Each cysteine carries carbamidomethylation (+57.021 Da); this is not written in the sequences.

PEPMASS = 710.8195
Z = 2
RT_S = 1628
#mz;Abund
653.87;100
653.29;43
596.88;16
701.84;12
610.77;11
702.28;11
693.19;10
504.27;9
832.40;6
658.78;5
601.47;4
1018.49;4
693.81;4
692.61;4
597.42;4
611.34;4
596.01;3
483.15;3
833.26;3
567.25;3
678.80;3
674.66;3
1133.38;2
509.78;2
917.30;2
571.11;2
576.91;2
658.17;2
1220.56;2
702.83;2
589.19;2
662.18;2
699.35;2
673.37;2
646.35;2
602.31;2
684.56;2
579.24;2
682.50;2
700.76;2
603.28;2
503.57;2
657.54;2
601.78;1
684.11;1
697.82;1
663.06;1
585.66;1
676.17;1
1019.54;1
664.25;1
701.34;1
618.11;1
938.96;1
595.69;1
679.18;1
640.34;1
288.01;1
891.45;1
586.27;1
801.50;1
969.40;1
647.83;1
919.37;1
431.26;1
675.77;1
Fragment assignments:
504.27,y4
509.78,y9++
567.25,y10++
571.11,b6-H2O
610.77,y11++
701.84,precursor-H2O++
832.40,y7
833.26,y7 isotope
917.30,b9
1018.49,y9
1019.54,y9 isotope
1133.38,y10
1220.56,y11
Best candidate: SLSDGEDNVNNTR (high, 99%)
Formula: C54H89N19O26; Monoisotopic mass: 1419.6226 Da; Order not fixed by the main ion series: S1-L2, G5-E6, D7-V9, N10-R13

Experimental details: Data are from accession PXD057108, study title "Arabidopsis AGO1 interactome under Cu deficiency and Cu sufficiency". The biological material was derived from Arabidopsis thaliana. The study searches for proteins interacting with ARGONAUTE 1 (AGO1) in Arabidopsis seedlings grown under copper deficiency or copper sufficiency. Twin-Strep-tagged AGO1 complexes from independent transgenic lines were affinity purified and identified by tandem MS, with a TST-GFP line as a control for nonspecific binding. Seedlings grown 12 days on Cu-sufficient or Cu-deficient plates; TST-AGO1 complexes purified on Strep-Tactin XT; short SDS-PAGE, in-gel trypsin digestion, C18 desalting; nanoLC C18 60 min gradient, Orbitrap Fusion positive DDA Top50 with CID ion-trap MS/MS. The sample: strain: Col-0; material: seedlings; time: 12 days growth; extract: Strep-Tactin affinity purification of TST-AGO1 complexes. Proteins were subjected to digestion with trypsin. Instrument: Orbitrap Fusion, CID. Fragment masses are of low resolution, good to about 0.5 m/z.